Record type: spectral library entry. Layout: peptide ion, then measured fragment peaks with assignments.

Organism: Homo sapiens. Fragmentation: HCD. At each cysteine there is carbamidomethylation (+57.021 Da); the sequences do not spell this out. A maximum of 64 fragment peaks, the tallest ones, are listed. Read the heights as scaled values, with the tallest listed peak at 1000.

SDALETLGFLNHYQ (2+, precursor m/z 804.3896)
104.05 = 145 / 110.07 = 177 <immonium H> / 120.08 = 537 <immonium F> /
129.10 = 159 / 130.05 = 67 <y1-NH3> / 136.08 = 310 <immonium Y> /
147.08 = 69 <y1> / 147.11 = 143 / 157.13 = 152 <int. AL-CO> /
173.13 = 138 / 175.12 = 266 / 179.05 = 73 /
185.13 = 213 <int. AL> / 185.16 = 65 / 201.12 = 140 /
203.07 = 283 <b2> / 215.14 = 166 <int. TL> / 230.11 = 65 /
233.17 = 402 <int. FL-CO> / 235.11 = 66 / 243.13 = 208 <int. LE> /
245.17 = 82 / 252.11 = 70 <int. NH> / 261.16 = 628 <int. FL> /
273.16 = 252 / 274.10 = 1000 <b3> / 326.17 = 75 /
330.18 = 457 / 341.18 = 77 / 348.19 = 201 /
359.19 = 166 <a4> / 369.18 = 71 <b4-H2O> / 374.24 = 75 /
386.24 = 244 / 387.19 = 132 <b4> / 429.25 = 73 /
444.28 = 252 / 447.20 = 273 <y3> / 561.24 = 209 <y4> /
569.28 = 156 / 580.72 = 72 / 599.27 = 88 <b6-H2O> /
617.27 = 70 <b6> / 628.33 = 147 / 674.33 = 65 <y5> /
675.32 = 82 / 702.22 = 82 / 712.35 = 83 <b7-H2O> /
714.39 = 88 / 732.35 = 168 / 821.39 = 166 <y6> /
840.91 = 84 / 861.39 = 66 <y7-NH3> / 875.40 = 66 /
878.41 = 792 <y7> / 947.49 = 81 / 974.47 = 69 <y8-NH3> /
988.47 = 85 / 991.50 = 261 <y8> / 1089.52 = 137 /
1092.55 = 385 <y9> / 1160.44 = 537 / 1161.43 = 357 /
1221.58 = 186 <y10>
Reliability: confident